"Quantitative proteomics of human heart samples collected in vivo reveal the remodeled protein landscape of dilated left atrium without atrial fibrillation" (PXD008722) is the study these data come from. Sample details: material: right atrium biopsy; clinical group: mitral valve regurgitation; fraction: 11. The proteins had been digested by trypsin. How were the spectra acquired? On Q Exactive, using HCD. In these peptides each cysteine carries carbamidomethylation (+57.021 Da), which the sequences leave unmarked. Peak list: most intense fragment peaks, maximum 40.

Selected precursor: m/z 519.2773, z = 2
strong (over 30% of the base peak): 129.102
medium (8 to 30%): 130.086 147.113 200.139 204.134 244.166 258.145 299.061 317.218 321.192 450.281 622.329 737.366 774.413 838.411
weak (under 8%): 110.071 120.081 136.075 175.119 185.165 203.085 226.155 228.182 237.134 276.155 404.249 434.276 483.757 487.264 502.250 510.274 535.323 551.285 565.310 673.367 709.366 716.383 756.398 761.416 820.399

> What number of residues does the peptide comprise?
Number of residues: 9.

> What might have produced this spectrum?
AKTWM[+15.9949]VGTK, probability 99%

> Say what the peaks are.
129.102 = y1-H2O, 130.086 = y1-NH3, 147.113 = y1, 200.139 = b2, 258.145 = internal VGT, 404.249 = y4, 483.757 = y8++, 487.264 = b4, 510.274 = p-H2O++, 551.285 = y5, 673.367 = y6-CH4SO, 737.366 = y6, 774.413 = y7-CH4SO, 820.399 = y7-H2O, 838.411 = y7

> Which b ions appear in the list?
b2 and b4.

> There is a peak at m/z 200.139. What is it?
What appears at m/z 200.139 is b2, namely the first 2 residues (AK), charge 1+.

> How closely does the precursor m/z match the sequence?
Referenced to the computed m/z of 519.2761, the error is +2.4 ppm.